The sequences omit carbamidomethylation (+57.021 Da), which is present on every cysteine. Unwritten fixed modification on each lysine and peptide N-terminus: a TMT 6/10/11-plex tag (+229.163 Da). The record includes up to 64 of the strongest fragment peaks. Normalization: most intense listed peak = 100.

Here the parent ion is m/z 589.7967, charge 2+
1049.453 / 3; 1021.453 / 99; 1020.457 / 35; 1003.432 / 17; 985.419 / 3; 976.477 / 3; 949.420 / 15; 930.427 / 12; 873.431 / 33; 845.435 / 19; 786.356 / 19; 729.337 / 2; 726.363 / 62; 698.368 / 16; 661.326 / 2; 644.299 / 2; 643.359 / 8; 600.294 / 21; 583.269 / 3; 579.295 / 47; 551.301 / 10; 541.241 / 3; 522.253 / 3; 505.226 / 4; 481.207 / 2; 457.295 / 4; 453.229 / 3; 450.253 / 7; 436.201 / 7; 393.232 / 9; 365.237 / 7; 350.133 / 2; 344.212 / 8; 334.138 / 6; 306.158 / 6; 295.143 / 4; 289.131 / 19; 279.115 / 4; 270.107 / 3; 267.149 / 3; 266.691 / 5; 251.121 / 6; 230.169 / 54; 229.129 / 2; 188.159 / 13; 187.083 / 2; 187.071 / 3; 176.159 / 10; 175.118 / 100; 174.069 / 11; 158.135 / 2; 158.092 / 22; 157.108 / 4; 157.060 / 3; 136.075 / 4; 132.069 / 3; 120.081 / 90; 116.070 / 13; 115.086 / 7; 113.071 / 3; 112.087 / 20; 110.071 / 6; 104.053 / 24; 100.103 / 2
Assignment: YGEFFMR
ID confidence: 99%
Formula: C53[13C]4H80N11[15N]O13S; Calculated mass: 1177.5793 Da; Intensity explained: 67%; Backbone bonds with an ion: 6 of 6; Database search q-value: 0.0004; Protein: Eukaryotic translation initiation factor 3 subunit L (v1g169424, A7SDW5); Organism: Nematostella vectensis; Precursor neutral mass: 1177.579 Da; Order taken from the database: none
Annotated peaks:
1049.453 / 3 n/a; 1021.453 / 99 n/a; 1020.457 / 35 n/a; 1003.432 / 17 n/a; 985.419 / 3 n/a; 976.477 / 3 n/a; 949.420 / 15 n/a; 930.427 / 12 n/a; 873.431 / 33 b5; 845.435 / 19 a5; 786.356 / 19 y6; 729.337 / 2 y5; 726.363 / 62 b4; 698.368 / 16 a4; 661.326 / 2 n/a; 644.299 / 2 n/a; 643.359 / 8 n/a; 600.294 / 21 y4; 583.269 / 3 y4-NH3; 579.295 / 47 b3; 551.301 / 10 a3; 541.241 / 3 n/a; 522.253 / 3 n/a; 505.226 / 4 n/a; 481.207 / 2 int GEFF; 457.295 / 4 n/a; 453.229 / 3 y3; 450.253 / 7 b2; 436.201 / 7 y3-NH3; 393.232 / 9 b1; 365.237 / 7 a1; 350.133 / 2 n/a; 344.212 / 8 n/a; 334.138 / 6 int GEF; 306.158 / 6 y2; 295.143 / 4 int FF; 289.131 / 19 y2-NH3; 279.115 / 4 int FM; 270.107 / 3 n/a; 267.149 / 3 int FF-CO; 266.691 / 5 n/a; 251.121 / 6 int FM-CO; 230.169 / 54 cleaved tag; 229.129 / 2 n/a; 188.159 / 13 n/a; 187.083 / 2 n/a; 187.071 / 3 int GE; 176.159 / 10 n/a; 175.118 / 100 y1; 174.069 / 11 n/a; 158.135 / 2 n/a; 158.092 / 22 y1-NH3; 157.108 / 4 y1-H2O; 157.060 / 3 n/a; 136.075 / 4 Y immonium; 132.069 / 3 n/a; 120.081 / 90 F immonium; 116.070 / 13 n/a; 115.086 / 7 n/a; 113.071 / 3 n/a; 112.087 / 20 R-NH3 immonium; 110.071 / 6 n/a; 104.053 / 24 M immonium; 100.103 / 2 n/a

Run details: The sample was taken from Nematostella vectensis. Experimental condition: material: decellularized mesoglea (extracellular matrix). For digestion, trypsin was used. Note that the instrument was Q Exactive.